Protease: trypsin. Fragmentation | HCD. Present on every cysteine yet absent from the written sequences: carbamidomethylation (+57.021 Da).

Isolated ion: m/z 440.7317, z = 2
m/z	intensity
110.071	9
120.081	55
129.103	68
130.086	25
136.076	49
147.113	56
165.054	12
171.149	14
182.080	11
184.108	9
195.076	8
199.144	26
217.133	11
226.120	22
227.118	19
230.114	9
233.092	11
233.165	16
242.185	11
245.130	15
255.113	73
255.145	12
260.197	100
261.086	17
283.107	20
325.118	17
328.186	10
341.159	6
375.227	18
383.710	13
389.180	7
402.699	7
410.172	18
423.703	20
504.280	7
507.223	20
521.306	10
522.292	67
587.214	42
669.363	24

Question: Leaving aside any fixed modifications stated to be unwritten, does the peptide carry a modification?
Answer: Negative.

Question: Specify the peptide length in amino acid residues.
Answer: 7 residues long.

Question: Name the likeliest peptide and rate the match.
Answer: NPFFDLK
Match confidence: 99%

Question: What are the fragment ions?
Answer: {"imm. F": 120.081, "y1-H2O": 129.103, "y1-NH3": 130.086, "y1": 147.113, "a2": 184.108, "b2-NH3": 195.076, "int. PF-CO": 217.133, "y2-H2O": 242.185, "int. PF": 245.130, "y2": 260.197, "b3-H2O": 341.159, "y3": 375.227, "y6++": 383.710, "int. FFD": 410.172, "y4-H2O": 504.280, "int. PFFD": 507.223, "y4": 522.292, "y5": 669.363}

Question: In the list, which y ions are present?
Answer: y1, y2, y3, y4, y5 and y6.

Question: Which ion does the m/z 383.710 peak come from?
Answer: At m/z 383.710: y6++, corresponding to the last 6 residues (PFFDLK), charge 2+.

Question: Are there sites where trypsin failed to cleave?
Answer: No.

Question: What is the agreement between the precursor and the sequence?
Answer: We calculate m/z 440.7318, so the error is -0.2 ppm.